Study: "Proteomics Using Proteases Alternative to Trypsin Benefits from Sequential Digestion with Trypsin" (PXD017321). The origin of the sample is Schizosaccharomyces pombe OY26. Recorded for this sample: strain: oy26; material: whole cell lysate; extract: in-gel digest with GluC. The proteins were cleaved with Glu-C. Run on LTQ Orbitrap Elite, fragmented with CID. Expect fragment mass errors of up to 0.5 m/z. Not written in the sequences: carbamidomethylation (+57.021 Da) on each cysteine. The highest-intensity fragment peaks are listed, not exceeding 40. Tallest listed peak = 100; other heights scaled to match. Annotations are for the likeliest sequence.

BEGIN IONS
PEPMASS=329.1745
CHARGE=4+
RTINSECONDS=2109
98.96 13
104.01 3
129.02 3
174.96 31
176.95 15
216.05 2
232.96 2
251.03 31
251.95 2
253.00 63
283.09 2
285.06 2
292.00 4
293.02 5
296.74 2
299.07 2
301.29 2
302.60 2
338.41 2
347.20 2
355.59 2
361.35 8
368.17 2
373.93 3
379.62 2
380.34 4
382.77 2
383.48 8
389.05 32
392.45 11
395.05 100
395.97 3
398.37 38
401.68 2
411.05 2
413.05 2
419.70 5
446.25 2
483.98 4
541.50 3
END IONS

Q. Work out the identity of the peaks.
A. y3+ +KAE = 347.20; y4+ +V = 446.25; y7++ +YTK = 419.70; y8++ +K = 483.98; y9++ +D = 541.50; y10+++ +T = 395.05

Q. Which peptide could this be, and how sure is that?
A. MTDKYTKVKAE (confidence 99%)

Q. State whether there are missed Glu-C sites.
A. Missed cleavages: none.

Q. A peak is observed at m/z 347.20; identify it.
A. For m/z 347.20, the assignment is y3+: the last 3 residues (KAE), charge 1+.

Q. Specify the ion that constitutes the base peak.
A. Assignment for m/z 395.05: y10+++, i.e. the last 10 residues (TDKYTKVKAE), charge 3+.

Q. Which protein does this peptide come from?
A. Tropomyosin (cdc8, Q02088), residues 140 to 150.